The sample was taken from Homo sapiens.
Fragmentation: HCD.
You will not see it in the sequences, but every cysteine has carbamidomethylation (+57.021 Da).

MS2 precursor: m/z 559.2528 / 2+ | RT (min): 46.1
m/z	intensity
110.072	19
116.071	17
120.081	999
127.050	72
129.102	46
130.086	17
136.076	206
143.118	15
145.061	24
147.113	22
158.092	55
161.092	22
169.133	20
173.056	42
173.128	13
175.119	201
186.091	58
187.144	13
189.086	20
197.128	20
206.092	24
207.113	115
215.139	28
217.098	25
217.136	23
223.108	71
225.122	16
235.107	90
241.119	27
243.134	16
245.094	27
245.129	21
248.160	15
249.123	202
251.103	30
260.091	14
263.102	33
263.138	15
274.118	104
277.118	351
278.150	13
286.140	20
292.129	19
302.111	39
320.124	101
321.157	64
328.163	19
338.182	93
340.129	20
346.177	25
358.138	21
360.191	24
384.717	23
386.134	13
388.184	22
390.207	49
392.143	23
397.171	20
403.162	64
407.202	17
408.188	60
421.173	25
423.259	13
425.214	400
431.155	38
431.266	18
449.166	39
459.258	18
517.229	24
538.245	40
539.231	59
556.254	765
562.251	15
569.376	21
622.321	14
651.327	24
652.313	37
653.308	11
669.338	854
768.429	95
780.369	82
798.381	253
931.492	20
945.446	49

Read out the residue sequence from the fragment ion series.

The precursor appears at m/z 559.2528 with charge 2+; its neutral mass is 1116.491 Da.

y series read C-terminus first; origin at water plus a proton (19.018):
y1 175.119: +156.101 = R
y2 338.182: +163.063 = Y
y3 425.214: +87.032 = S
y4 556.254: +131.040 = M
y5 669.338: +113.084 = L/I
y6 798.381: +129.043 = E
y7 945.446: +147.065 = F
Step from the last y ion to MH+: 172.05 = a gap consistent with D + G

The b ladder begins at 1.007 (a proton) and is read from the N-terminus:
b? 173.056: +172.049 = a gap consistent with D + G
b? 320.124: +147.068 = F
b? 449.166: +129.042 = E
b? 562.251: +113.085 = L/I

These steps get as far as [172.049 Da]FELMSYR, leaving the gaps open. Leu and Ile weigh the same, so both are written L.

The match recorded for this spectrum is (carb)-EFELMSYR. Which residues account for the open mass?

172.049: (carb)-E, 172.048 by calculation
Whole peptide: calculated 1116.491 Da, measured 1116.491.

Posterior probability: 99%
Labelled peaks: 175.119 (y1), 338.182 (y2), 425.214 (y3), 556.254 (y4), 669.338 (y5), 798.381 (y6), 945.446 (y7), 173.056 (b1), 320.124 (b2), 449.166 (b3), 562.251 (b4), 158.092 (y1-NH3), 321.157 (y2-NH3), 407.202 (y3-H2O), 408.188 (y3-NH3), 538.245 (y4-H2O), 539.231 (y4-NH3), 651.327 (y5-H2O), 652.313 (y5-NH3), 780.369 (y6-H2O), 302.111 (b2-H2O), 431.155 (b3-H2O), 145.061 (a1), 292.129 (a2), 421.173 (a3), 215.139 (int(EL-CO)), 223.108 (int(SY-CO)), 225.122 (int(EL-H2O)), 243.134 (int(EL)), 249.123 (int(FE-CO)), 251.103 (int(SY)), 277.118 (int(FE)), 120.081 (imm(F)), 136.076 (imm(Y))